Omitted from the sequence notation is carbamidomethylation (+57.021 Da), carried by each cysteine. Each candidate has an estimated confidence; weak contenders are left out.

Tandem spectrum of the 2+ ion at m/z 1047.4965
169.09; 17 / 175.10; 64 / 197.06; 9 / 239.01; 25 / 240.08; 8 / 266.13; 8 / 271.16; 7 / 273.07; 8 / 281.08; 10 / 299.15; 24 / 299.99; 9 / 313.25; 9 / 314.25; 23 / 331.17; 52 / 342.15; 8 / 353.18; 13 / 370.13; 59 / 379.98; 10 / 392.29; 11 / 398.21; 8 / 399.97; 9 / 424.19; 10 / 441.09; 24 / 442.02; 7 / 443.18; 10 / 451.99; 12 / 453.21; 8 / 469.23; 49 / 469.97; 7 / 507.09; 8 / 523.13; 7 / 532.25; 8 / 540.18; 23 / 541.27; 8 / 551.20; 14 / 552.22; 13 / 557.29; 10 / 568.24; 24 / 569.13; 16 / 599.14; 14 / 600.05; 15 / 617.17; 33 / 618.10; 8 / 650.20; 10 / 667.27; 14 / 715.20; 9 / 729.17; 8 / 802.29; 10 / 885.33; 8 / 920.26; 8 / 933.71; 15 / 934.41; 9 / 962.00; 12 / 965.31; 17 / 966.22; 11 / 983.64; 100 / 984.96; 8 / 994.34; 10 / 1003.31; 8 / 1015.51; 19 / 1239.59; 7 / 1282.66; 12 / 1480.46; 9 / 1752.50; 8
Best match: VPSNAVVM[+15.9949]SNLM[+15.9949]SDGNDRR
Match probability: 99%
Mods: oxidation on M8 and oxidation on M12
Molecular formula: C82H140N28O32S2
Theoretical neutral mass: 2092.9630 Da
Precursor mass error: +7.4 ppm
Matched intensity: 45%
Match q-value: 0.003
Protein match: Uncharacterized protein ORF76 (ORF76, F1D198)
Protein positions: 53-71
Observed mass: 2092.978 Da
Stretches of unproven order: V1-P2, S3-N4, M8-N10, L11-D14, G15-D17
Peaks accounted for: 169.09 is a2; 175.10 is y1; 197.06 is b2; 266.13 is b3-H2O; 313.25 is y2-H2O; 314.25 is y2-NH3; 331.17 is y2; 370.13 is a4; 398.21 is b4; 469.23 is b5; 540.18 is y9++ or a6; 551.20 is b6-NH3; 568.24 is b6; 617.17 is y5; 618.10 is y5 13C; 650.20 is b7-NH3; 667.27 is b7; 715.20 is y6-NH3; 802.29 is y7-NH3; 1015.51 is b10

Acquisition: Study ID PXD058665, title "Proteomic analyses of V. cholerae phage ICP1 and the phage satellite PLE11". The study's record names Vibrio cholerae O1 biovar El Tor str. N16961 and Vibrio phage ICP1_2006_E. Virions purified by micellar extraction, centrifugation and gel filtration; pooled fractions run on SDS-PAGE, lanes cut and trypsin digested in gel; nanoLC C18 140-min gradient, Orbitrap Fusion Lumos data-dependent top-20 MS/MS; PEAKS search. Sample details: strain: ICP1_2006_Dha_E deltaCRISPR deltacas2-3; material: purified ICP1 virions; genotype: PLE-negative host; treatment: infection with ICP1_2006_Dha_E deltaCRISPR deltacas2-3 at MOI 2.5. Enzyme used for proteolysis: trypsin. Acquisition details: instrument Orbitrap Fusion Lumos, fragmentation HCD. Fragment tolerance: 0.5 m/z.